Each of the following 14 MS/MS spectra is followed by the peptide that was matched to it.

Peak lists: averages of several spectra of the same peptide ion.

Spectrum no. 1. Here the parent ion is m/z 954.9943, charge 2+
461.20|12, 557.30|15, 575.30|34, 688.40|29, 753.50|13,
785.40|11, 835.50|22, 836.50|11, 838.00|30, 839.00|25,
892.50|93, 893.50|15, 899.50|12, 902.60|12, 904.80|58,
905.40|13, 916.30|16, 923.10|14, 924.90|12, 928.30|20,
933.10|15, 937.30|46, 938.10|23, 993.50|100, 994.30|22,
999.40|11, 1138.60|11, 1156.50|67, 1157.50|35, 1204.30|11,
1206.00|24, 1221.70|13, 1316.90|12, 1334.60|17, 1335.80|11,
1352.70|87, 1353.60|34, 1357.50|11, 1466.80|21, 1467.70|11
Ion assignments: 461.20 (y4); 575.30 (y5 +N); 688.40 (y6 +L); 835.50 (y7 +F); 892.50 (y8 +G); 993.50 (y9 +T); 1156.50 (y10 +Y); 1352.70 (y12 +PV); 1466.80 (y13 +N); 557.30 (b5); 753.50 (b7 +PV); 1221.70 (b11); 1138.60 (y10-H2O); 899.50 (b8-NH3); 1334.60 (b12 or y12-H2O); 836.50 (y7 M+1); 893.50 (y8 M+1); 1157.50 (y10 M+1); 1353.60 (y12 M+1); 1467.70 (y13 M+1)
Shortlist:
#1 ITLDNPVYTGFLNTQGR: 0.99
Mods: none
Monoisotopic mass: 1907.9741 Da
Matched intensity: 62%
Organism: Schizosaccharomyces pombe

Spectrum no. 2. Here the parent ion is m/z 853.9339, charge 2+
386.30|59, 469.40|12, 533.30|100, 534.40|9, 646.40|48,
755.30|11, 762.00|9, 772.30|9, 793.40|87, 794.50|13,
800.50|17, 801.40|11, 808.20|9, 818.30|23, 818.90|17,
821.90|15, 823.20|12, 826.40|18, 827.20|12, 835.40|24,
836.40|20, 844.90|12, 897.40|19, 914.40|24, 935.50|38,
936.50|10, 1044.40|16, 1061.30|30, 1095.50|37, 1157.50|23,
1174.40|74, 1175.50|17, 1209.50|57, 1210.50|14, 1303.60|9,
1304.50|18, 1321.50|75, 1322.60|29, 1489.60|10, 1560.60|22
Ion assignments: 386.30 (y4); 533.30 (y5 +M(+15.99)); 646.40 (y6 +I); 793.40 (y7 +F); 935.50 (y9 +AA); 1095.50 (y10 +C(+57.02)); 1209.50 (y11 +N); 762.00 (y14++ +EAL); 772.30 (b7); 914.40 (b9 +AA); 1061.30 (b10 +F); 1174.40 (b11 +I); 1321.50 (b12 +M(+15.99)); 1489.60 (b14 +PA); 1560.60 (b15 +A); 755.30 (b7-NH3); 826.40 (b8-NH3); 897.40 (b9-NH3); 1044.40 (b10-NH3); 1157.50 (b11-NH3); 1303.60 (b12-H2O); 1304.50 (b12-NH3); 844.90 (parent-H2O++); 534.40 (y5 M+1); 794.50 (y7 M+1); 936.50 (y9 M+1); 1175.50 (b11 M+1); 1210.50 (y11 M+1)
Shortlist:
#1 LAEALNC(+57.02)AAFIM(+15.99)PAAK: 0.99
Mods: carbamidomethylation on C7 and oxidation on M12
Monoisotopic mass: 1705.8531 Da
Matched intensity: 81%
Organism: Schizosaccharomyces pombe

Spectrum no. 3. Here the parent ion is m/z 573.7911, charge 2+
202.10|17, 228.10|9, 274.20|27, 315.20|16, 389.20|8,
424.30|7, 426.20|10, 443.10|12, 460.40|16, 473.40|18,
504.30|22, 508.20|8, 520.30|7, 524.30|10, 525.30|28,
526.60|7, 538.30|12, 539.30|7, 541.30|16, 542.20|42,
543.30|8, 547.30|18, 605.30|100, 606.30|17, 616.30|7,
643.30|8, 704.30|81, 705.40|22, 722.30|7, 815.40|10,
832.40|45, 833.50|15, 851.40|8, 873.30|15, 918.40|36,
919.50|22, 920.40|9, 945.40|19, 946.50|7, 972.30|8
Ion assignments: 274.20 (y2 +VR); 389.20 (y3 +D); 504.30 (y4 +D); 605.30 (y5 +T); 704.30 (y6 +V); 832.40 (y7 +Q); 945.40 (y8 +L); 473.40 (y8++); 202.10 (b2 +SN); 315.20 (b3 +L); 443.10 (b4 +Q); 542.20 (b5 +V); 643.30 (b6 +T); 873.30 (b8 +DD); 972.30 (b9 +V); 815.40 (y7-NH3); 426.20 (b4-NH3); 524.30 (b5-H2O); 525.30 (b5-NH3); 543.30 (b5 M+1); 606.30 (y5 M+1); 705.40 (y6 M+1); 833.50 (y7 M+1); 946.50 (y8 M+1)
Shortlist:
#1 SNLQVTDDVR: 0.99
Mods: none
Monoisotopic mass: 1145.5677 Da
Matched intensity: 74%
Organism: Schizosaccharomyces pombe

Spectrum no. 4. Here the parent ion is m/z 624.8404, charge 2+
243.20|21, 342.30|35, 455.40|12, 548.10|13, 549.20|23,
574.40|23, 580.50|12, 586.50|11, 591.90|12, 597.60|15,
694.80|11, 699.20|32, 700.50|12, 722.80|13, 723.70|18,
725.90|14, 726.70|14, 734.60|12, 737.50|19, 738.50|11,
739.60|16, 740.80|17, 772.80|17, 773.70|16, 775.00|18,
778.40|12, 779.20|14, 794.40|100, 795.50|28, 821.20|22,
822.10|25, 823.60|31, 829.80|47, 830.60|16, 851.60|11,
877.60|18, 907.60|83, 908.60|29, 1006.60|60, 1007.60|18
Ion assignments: 574.40 (y4); 737.50 (y5 +Y); 794.40 (y6 +G); 907.60 (y7 +L); 1006.60 (y8 +V); 243.20 (b2 +NQ); 342.30 (b3 +V); 455.40 (b4 +L); 738.50 (y5 M+1); 795.50 (y6 M+1); 908.60 (y7 M+1); 1007.60 (y8 M+1)
Shortlist:
#1 NQVLGYWLQK: 0.99
Mods: none
Monoisotopic mass: 1247.6663 Da
Matched intensity: 47%
Organism: Schizosaccharomyces pombe

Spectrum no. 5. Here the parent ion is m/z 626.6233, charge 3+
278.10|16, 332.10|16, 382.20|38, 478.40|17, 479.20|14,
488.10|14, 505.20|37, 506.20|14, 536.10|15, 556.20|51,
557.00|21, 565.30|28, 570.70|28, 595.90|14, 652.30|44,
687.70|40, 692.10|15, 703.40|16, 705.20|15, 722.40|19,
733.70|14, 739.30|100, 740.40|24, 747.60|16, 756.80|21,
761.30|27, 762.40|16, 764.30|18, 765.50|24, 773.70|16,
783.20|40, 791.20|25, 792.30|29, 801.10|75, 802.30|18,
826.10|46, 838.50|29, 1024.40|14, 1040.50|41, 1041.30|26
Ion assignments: 478.40 (y4); 565.30 (y5 +S); 652.30 (y6 +S); 739.30 (y7 +S); 838.50 (y8 +V); 1024.40 (y10 +GE); 687.70 (y12++ +YW); 801.10 (y15++ +AGV); 278.10 (b2 +NY); 505.20 (b5 +AGV); 1040.50 (b9); 570.70 (b10++ +V); 722.40 (y7-NH3); 692.10 (b13-H2O++); 332.10 (b3-NH3 or y3-NH3); 765.50 (y14++ or b14++); 506.20 (b5 M+1); 740.40 (y7 M+1); 1041.30 (b9 M+1)
Shortlist:
#1 NYAGVYWGEVSSSETTK: 0.99
Mods: none
Monoisotopic mass: 1876.8479 Da
Matched intensity: 56%
Organism: Schizosaccharomyces pombe

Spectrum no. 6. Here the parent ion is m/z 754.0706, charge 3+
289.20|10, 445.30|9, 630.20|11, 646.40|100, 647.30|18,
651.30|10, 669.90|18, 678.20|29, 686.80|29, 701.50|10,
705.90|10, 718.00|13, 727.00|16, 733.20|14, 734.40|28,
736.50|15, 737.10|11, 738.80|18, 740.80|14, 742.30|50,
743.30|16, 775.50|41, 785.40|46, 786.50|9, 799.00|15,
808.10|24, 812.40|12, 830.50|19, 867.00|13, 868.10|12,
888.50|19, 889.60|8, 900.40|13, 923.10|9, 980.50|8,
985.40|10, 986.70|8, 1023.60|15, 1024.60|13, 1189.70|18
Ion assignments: 289.20 (y2 +NR); 646.40 (y5 +PFL); 775.50 (y6 +E); 888.50 (y7 +L); 738.80 (y13++); 900.40 (y16++ +PII); 785.40 (b7); 985.40 (b9 +SI); 651.30 (b12++ +DNS); 686.80 (b13++ +A); 808.10 (b15++ +LE); 986.70 (b18++ +PFL); 734.40 (b14-H2O++); 799.00 (b15-H2O++); 647.30 (y5 M+1); 786.50 (b7 M+1); 889.60 (y7 M+1)
Shortlist:
#1 QFVSPIISIDNSALEPFLNR: 0.90
Mods: none
Monoisotopic mass: 2259.1899 Da
Matched intensity: 54%
Organism: Schizosaccharomyces pombe

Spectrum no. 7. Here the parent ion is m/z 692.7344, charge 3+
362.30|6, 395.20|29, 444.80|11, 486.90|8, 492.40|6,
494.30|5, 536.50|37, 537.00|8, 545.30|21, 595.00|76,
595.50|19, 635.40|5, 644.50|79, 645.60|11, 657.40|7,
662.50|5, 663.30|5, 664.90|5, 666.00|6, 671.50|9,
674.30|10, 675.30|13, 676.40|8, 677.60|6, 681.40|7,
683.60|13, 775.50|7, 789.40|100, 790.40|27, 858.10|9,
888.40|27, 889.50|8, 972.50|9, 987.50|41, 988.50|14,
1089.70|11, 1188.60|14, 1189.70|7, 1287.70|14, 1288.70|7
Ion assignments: 362.30 (y3 +TNK); 789.40 (y7); 395.20 (y7++); 888.40 (y8 +V); 444.80 (y8++); 987.50 (y9 +V); 494.30 (y9++); 492.40 (b5); 775.50 (b8 +ALV); 1089.70 (b11 +QSV); 1188.60 (b12 +V); 595.00 (b12++); 1287.70 (b13 +V); 644.50 (b13++); 858.10 (b17++); 674.30 (y6-H2O); 675.30 (y6-NH3); 972.50 (b10-H2O); 486.90 (b10-H2O++); 536.50 (b11-H2O++); 635.40 (b13-H2O++); 545.30 (b11++ or b6-H2O); 790.40 (y7 M+1); 889.50 (y8 M+1); 988.50 (y9 M+1); 1189.70 (b12 M+1); 1288.70 (b13 M+1)
Shortlist:
#1 LPPAIALVQSVVVPC(+57.02)GITNK: 0.90
Mods: carbamidomethylation on C15
Monoisotopic mass: 2075.1813 Da
Matched intensity: 85%
Organism: Schizosaccharomyces pombe

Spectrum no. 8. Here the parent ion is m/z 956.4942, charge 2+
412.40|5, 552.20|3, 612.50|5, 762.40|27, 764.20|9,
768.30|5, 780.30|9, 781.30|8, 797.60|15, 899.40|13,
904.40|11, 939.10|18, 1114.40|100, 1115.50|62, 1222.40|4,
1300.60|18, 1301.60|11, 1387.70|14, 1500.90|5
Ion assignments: 904.40 (y8); 1114.40 (y10 +PI); 1300.60 (y11 +W); 1387.70 (y12 +S); 1500.90 (y13 +I); 899.40 (y16++ +PLS); 412.40 (b4); 612.50 (b6 +IS); 1222.40 (b11); 780.30 (b7-H2O); 1115.50 (y10 M+1); 1301.60 (y11 M+1)
Shortlist:
#1 NPLSISWPIVDANTQEK: 0.90
Mods: none
Monoisotopic mass: 1910.9738 Da
Matched intensity: 75%
Organism: Schizosaccharomyces pombe

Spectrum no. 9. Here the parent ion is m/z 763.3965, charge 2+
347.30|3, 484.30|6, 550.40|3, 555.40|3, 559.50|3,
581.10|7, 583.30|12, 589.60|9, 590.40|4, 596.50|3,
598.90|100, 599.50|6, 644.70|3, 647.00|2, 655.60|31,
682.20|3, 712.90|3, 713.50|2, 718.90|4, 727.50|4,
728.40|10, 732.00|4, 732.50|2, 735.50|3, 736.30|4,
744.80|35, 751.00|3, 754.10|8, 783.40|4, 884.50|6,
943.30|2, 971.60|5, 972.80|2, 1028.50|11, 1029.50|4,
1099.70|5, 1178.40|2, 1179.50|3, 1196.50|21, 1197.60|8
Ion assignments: 347.30 (y3 +AEK); 484.30 (y4 +H); 583.30 (y5 +V); 682.20 (y6 +V); 783.40 (y7 +T); 884.50 (y8 +T); 971.60 (y9 +S); 1028.50 (y10 +G); 1099.70 (y11 +A); 550.40 (y11++); 1196.50 (y12 +P); 598.90 (y12++); 655.60 (y13++ +L); 555.40 (b6); 943.30 (b10); 1029.50 (y10 M+1); 1197.60 (y12 M+1)
Shortlist:
#1 SELPAGSTTVVHAEK: 0.99
Mods: none
Monoisotopic mass: 1524.7784 Da
Matched intensity: 65%
Organism: Schizosaccharomyces pombe

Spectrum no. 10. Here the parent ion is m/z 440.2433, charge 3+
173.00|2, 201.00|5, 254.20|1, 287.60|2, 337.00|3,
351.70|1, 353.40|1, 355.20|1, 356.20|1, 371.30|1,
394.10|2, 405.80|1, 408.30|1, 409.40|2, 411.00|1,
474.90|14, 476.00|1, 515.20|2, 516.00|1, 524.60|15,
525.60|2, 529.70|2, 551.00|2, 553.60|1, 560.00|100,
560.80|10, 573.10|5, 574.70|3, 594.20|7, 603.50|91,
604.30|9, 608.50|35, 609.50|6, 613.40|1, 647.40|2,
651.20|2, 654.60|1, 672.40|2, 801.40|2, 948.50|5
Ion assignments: 672.40 (y6); 801.40 (y7 +E); 948.50 (y8 +F); 474.90 (y8++); 524.60 (y9++ +V); 560.00 (y10++ +A); 603.50 (y11++ +S); 201.00 (b2 +LS); 515.20 (y9-H2O++); 551.00 (y10-H2O++); 594.20 (y11-H2O++); 173.00 (a2)
Shortlist:
#1 LSAVFEVFAAHK: 0.99
Mods: none
Monoisotopic mass: 1317.7081 Da
Matched intensity: 71%
Organism: Schizosaccharomyces pombe

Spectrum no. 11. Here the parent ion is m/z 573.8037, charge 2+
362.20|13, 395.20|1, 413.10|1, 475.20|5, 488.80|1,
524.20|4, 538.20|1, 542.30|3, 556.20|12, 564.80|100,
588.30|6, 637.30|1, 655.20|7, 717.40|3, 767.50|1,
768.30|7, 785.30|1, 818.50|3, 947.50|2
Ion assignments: 362.20 (y3 +SQK); 475.20 (y4 +L); 588.30 (y5 +L); 717.40 (y6 +E); 818.50 (y7 +T); 785.30 (b7); 542.30 (b5-NH3); 655.20 (b6-NH3); 768.30 (b7-NH3); 564.80 (parent-H2O++)
Shortlist:
#1 QAETELLSQK: 0.99
Mods: none
Monoisotopic mass: 1145.5928 Da
Matched intensity: 86%
Organism: Schizosaccharomyces pombe

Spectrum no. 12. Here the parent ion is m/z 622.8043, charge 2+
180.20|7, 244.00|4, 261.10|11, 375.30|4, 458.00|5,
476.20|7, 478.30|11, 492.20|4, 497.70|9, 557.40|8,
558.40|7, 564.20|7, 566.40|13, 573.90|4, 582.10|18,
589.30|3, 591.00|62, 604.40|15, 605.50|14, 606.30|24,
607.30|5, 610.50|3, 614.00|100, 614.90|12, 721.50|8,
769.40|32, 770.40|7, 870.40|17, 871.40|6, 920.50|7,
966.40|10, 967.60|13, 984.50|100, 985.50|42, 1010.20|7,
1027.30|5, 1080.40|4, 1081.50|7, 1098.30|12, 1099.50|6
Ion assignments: 478.30 (y4); 606.30 (y5 +Q); 769.40 (y6 +Y); 870.40 (y7 +T); 984.50 (y8 +N); 566.40 (y9++ +M(+15.99)); 261.10 (b2 +LM(+15.99)); 476.20 (b4 +NT); 1027.30 (b8); 589.30 (y5-NH3); 966.40 (y8-H2O); 557.40 (y9-H2O++); 1080.40 (b9-H2O); 1081.50 (b9-NH3); 614.00 (parent-H2O++); 607.30 (y5 M+1); 770.40 (y6 M+1); 871.40 (y7 M+1); 985.50 (y8 M+1)
Shortlist:
#1 LM(+15.99)NTYQM(+15.99)IAK: 0.99
Mods: oxidation on M2 and oxidation on M7
Monoisotopic mass: 1243.5941 Da
Matched intensity: 65%
Organism: Schizosaccharomyces pombe

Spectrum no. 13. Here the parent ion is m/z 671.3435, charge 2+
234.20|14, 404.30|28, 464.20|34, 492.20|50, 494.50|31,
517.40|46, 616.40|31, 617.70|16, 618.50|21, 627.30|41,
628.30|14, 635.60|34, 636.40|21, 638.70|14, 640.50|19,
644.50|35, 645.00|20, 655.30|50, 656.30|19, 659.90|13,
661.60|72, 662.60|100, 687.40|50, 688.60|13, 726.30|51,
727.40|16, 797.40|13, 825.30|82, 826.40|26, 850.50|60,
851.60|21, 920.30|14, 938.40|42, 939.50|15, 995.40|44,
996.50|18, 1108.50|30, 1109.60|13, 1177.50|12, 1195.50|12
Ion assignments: 234.20 (y2 +SK); 404.30 (y4 +GL); 517.40 (y5 +L); 616.40 (y6 +V); 687.40 (y7 +A); 850.50 (y8 +Y); 494.50 (y9++ +H); 492.20 (b4); 655.30 (b5 +Y); 726.30 (b6 +A); 825.30 (b7 +V); 938.40 (b8 +L); 995.40 (b9 +G); 1108.50 (b10 +L); 1195.50 (b11 +S); 1177.50 (b11-H2O); 464.20 (a4); 797.40 (a7); 662.60 (parent-H2O++); 656.30 (b5 M+1); 688.60 (y7 M+1); 727.40 (b6 M+1); 826.40 (b7 M+1); 851.60 (y8 M+1); 939.50 (b8 M+1); 996.50 (b9 M+1); 1109.60 (b10 M+1)
Shortlist:
#1 Q(-17.03)QDHYAVLGLSK: 0.99
Mods: cyclisation to pyroglutamate on Q1
Monoisotopic mass: 1340.6725 Da
Matched intensity: 73%
Organism: Schizosaccharomyces pombe

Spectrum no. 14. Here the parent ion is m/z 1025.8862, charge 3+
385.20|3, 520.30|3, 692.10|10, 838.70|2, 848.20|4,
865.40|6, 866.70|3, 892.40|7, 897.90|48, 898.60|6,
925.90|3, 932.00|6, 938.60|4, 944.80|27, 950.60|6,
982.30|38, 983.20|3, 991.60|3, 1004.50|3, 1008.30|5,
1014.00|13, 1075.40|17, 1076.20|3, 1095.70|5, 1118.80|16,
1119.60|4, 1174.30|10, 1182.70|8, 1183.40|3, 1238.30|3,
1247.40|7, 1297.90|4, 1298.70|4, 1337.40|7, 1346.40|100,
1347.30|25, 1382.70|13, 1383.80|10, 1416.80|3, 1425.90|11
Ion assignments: 520.30 (y4); 865.40 (y7 +PTF); 1382.70 (y11); 692.10 (y11++); 982.30 (y17++); 1075.40 (y18++ +W); 1118.80 (y19++ +S); 1247.40 (y21++ +EQ); 1297.90 (y22++ +T); 1346.40 (y23++ +P); 897.90 (y23+++); 950.60 (y25+++ +GT); 385.20 (b4); 1238.30 (y21-H2O++); 1337.40 (y23-H2O++); 838.70 (b16-H2O++)
Shortlist:
#1 LLGTPTEQSWPGISLLPEYKPTFPIYK: 0.90
Mods: none
Monoisotopic mass: 3074.6369 Da
Matched intensity: 62%
Organism: Schizosaccharomyces pombe

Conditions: Organism(s): Schizosaccharomyces pombe. Peptides were fragmented with CID. Fragment m/z values are accurate only to about 0.5.